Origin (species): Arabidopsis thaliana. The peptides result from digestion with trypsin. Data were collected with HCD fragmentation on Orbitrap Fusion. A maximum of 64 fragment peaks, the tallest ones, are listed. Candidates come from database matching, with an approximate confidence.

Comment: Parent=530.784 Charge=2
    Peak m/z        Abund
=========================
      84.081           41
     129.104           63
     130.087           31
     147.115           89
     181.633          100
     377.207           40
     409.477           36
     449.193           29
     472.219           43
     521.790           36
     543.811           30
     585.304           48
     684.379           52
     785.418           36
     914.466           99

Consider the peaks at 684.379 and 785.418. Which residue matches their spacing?
A residue mass of 101.048, that of threonine (T), matches the observed gap of 101.039.

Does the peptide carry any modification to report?
Modifications to report: none.

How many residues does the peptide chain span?
The peptide has 9 residues.

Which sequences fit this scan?
GREELVTEK (99%)

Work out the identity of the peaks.
Imm-K-NH3 (84.081); y1-H2O (129.104); y1-NH3 (130.087); y1 (147.115); y3 (377.207); b4 (472.219); precursor-H2O++ (521.790); b5 (585.304); b6 (684.379); b7 (785.418); b8 (914.466)

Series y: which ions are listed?
y1 and y3.

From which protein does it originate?
DNA repair ATPase-like protein (AXX17_At2g20070, A0A178W1Z0), residues 69 to 77 (other genes whose proteins hold it: 2).